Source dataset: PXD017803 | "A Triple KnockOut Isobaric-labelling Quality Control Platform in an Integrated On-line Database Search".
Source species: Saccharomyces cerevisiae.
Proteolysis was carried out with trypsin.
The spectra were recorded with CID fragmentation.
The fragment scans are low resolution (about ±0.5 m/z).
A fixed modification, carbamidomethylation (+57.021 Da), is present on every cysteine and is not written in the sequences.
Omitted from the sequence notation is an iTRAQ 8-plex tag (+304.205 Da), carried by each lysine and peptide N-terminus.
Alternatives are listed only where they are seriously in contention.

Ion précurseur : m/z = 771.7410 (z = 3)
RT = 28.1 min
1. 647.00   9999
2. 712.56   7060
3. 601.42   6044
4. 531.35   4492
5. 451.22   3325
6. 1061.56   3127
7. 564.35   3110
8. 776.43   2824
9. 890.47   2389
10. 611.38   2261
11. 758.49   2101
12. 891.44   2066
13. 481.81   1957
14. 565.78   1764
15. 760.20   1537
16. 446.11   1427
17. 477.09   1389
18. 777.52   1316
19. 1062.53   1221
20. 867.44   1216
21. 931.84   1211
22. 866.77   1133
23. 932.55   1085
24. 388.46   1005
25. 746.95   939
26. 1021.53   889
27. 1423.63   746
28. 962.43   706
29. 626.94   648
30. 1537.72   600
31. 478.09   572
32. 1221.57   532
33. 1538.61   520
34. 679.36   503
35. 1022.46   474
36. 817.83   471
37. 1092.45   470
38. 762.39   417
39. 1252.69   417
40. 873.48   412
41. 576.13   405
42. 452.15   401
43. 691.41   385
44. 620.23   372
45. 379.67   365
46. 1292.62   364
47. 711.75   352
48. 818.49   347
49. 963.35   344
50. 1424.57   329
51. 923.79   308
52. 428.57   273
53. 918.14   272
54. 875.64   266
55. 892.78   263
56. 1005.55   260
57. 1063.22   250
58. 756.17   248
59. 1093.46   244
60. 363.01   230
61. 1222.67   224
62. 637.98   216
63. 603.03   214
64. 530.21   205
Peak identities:
mz,ion
451.22,y1 +K
564.35,y2 +L
679.36,y3 +D
776.43,y4 +P
890.47,y5 +N
1021.53,y6 +M
1092.45,y7 +A
1252.69,y8 +C
626.94,y8++
711.75,y10++ +AV
620.23,b3 +SEV
691.41,b4 +A
762.39,b5 +A
962.43,b7 +EA
481.81,b7++
1061.56,b8 +V
531.35,b8++
1221.57,b9 +C
611.38,b9++
1292.62,b10 +A
647.00,b10++
1423.63,b11 +M
712.56,b11++
1537.72,b12 +N
817.83,b13++ +P
931.84,b15++ +DL
758.49,y4-H2O
760.20,b12-H2O++
446.11,b6++ or y5++
452.15,y1 isotope
777.52,y4 isotope
963.35,b7 isotope
1022.46,y6 isotope
1062.53,b8 isotope
1093.46,y7 isotope
1222.67,b9 isotope
1424.57,b11 isotope
1538.61,b12 isotope
Best match: SEVAAEAVCAMNPDLK
Posterior probability: 99%
Other possibilities: none in contention
Calculated mass: 2312.1966 Da
Precursor error: +2.0 ppm
Bonds covered: 13 of 15
Source protein: Ubiquitin-activating enzyme E1 1 (UBA1, P22515)
Position in protein: 495-510
Observed mass: 2312.201 Da